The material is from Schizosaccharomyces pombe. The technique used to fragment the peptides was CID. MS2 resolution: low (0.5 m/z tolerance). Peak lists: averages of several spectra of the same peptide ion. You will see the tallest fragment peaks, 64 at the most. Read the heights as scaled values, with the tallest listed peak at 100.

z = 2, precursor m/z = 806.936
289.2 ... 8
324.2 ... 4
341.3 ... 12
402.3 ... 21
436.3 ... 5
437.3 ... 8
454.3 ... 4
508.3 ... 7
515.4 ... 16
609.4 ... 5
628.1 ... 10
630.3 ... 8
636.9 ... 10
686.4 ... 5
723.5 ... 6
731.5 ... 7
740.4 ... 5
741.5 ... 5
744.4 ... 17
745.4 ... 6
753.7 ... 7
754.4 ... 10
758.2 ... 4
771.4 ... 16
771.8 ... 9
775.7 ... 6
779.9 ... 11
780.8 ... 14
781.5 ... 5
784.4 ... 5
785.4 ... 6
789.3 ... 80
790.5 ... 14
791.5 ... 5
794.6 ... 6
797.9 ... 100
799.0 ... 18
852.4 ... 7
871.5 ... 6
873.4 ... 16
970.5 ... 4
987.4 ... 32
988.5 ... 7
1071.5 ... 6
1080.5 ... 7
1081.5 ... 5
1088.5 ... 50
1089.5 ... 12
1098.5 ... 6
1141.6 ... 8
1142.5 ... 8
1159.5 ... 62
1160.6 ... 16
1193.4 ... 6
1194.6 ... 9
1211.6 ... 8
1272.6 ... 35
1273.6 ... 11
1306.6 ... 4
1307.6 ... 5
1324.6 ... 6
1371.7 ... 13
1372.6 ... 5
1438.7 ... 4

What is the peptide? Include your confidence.
QLVIATNENDILNR
Confidence: high

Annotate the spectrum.
- y2, 289.2
- b3-NH3, 324.2
- b3, 341.3
- y3, 402.3
- b4-H2O, 436.3
- b4-NH3, 437.3
- b4, 454.3
- b5-NH3, 508.3
- y4, 515.4
- b6-NH3, 609.4
- y5, 630.3
- y11++, 636.9
- y12++, 686.4
- b7-NH3, 723.5
- b7, 740.4
- y6, 744.4
- y6 isotope, 745.4
- precursor-H2O++, 797.9
- b8-NH3, 852.4
- y7, 873.4
- y8-NH3, 970.5
- y8, 987.4
- y8 isotope, 988.5
- y9-NH3, 1071.5
- b10-H2O, 1080.5
- y9, 1088.5
- y9 isotope, 1089.5
- b10, 1098.5
- y10-H2O, 1141.6
- y10-NH3, 1142.5
- y10, 1159.5
- y10 isotope, 1160.6
- b11-NH3, 1194.6
- b11, 1211.6
- y11, 1272.6
- y11 isotope, 1273.6
- b12-H2O, 1306.6
- b12-NH3, 1307.6
- b12, 1324.6
- y12, 1371.7
- y12 isotope, 1372.6
- b13, 1438.7

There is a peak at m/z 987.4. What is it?
Assignment for m/z 987.4: y8, i.e. the last 8 residues (NENDILNR), charge 1+.

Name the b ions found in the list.
b3, b4, b7, b10, b11, b12 and b13.